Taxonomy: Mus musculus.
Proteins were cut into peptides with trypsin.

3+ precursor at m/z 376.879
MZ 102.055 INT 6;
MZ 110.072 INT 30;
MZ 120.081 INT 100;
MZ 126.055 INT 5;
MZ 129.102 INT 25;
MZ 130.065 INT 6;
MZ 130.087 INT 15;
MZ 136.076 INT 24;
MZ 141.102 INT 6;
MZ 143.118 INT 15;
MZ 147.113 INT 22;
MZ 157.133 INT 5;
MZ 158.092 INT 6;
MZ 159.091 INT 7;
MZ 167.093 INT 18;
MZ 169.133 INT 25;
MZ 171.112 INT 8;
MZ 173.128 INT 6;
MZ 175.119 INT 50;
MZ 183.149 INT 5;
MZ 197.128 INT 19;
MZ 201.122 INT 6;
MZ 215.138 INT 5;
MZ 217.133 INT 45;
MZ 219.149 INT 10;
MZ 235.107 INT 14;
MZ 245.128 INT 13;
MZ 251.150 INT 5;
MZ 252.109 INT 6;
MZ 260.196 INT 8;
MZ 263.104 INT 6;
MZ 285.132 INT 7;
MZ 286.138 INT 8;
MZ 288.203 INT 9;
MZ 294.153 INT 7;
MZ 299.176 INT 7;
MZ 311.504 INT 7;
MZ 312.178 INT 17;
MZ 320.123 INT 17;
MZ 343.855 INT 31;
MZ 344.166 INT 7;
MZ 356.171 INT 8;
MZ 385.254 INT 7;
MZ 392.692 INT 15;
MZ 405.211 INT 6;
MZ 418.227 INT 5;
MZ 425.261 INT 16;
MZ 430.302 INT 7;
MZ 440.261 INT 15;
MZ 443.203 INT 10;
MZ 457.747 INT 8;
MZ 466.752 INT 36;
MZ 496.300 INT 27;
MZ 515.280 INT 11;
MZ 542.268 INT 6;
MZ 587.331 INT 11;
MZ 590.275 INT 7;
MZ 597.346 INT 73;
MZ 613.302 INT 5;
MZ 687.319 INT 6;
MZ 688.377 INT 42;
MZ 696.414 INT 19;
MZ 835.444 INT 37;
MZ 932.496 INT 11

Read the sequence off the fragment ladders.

With m/z 376.879 and charge 3+, the precursor has a neutral mass of 1127.615 Da.

y-ion series, C-terminus onward, starting at 19.018 (water plus a proton):
y1 175.119: +156.101 = R
y2 312.178: +137.059 = H
y3 425.261: +113.083 = L/I
y4 496.300: +71.039 = A
y5 597.346: +101.046 = T
y6 696.414: +99.068 = V
Difference between MH+ and the last y ion: 432.21 = a gap that this step does not resolve

Here is the b series, read from the N-terminus and starting from a proton (1.007):
b2 171.112: +170.105 = a gap, perhaps A + V, or G + L/I
b3 286.138: +115.026 = D

Across the two ladders, b 286.138 to the complement of y 696.414: 147.08 = F

So far the sequence reads <gap 170.105>DFVTALHR, with masses in place of the unread parts. L = Leu or Ile.

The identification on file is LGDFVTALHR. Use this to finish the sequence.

LG accounts for the 170.105 gap (calc. 170.106).
Total: 1127.609 Da calculated, 1127.615 Da from the precursor.

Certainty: good, 90%
Explained peaks:
m/z 175.119: y1
m/z 312.178: y2
m/z 425.261: y3
m/z 496.300: y4
m/z 597.346: y5
m/z 299.176: y5++
m/z 696.414: y6
m/z 171.112: b2
m/z 286.138: b3
m/z 158.092: y1-NH3
m/z 143.118: a2
m/z 320.123: internal-GDF
m/z 110.072: immonium H
m/z 120.081: immonium F